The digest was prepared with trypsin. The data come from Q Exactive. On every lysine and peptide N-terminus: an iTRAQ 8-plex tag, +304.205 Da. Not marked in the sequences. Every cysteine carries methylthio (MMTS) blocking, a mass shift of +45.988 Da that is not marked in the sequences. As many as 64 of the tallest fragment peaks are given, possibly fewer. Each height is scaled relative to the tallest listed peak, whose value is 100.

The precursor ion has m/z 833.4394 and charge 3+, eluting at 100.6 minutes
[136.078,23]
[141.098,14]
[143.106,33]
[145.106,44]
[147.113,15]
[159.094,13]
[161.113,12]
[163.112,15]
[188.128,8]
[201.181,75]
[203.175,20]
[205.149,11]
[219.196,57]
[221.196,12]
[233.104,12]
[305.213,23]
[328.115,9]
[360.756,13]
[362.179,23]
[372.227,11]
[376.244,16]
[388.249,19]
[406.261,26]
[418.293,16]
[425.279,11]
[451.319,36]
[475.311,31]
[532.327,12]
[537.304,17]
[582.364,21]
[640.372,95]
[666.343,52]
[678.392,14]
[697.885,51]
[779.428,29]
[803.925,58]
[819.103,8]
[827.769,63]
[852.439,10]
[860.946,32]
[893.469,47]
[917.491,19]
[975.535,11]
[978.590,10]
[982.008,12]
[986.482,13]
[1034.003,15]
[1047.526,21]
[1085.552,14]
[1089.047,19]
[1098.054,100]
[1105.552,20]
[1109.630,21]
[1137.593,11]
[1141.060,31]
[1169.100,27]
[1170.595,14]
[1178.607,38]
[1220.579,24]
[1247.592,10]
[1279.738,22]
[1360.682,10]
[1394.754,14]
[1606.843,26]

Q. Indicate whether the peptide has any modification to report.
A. No modifications to list.

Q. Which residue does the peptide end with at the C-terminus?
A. Lysine [K].

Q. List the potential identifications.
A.
- TMEINPDNGIMEELRK	high, 90%

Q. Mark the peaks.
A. y8²⁺ 640.372, p-NH3³⁺ 827.769, b3 666.343, b5 893.469, y1 451.319, b4 779.428, b1 406.261, whole tag 305.213, y8 1279.738, y6 1109.630, b7 1105.552, b2 537.304, y3²⁺ 360.756, y4²⁺ 425.279, y5 978.590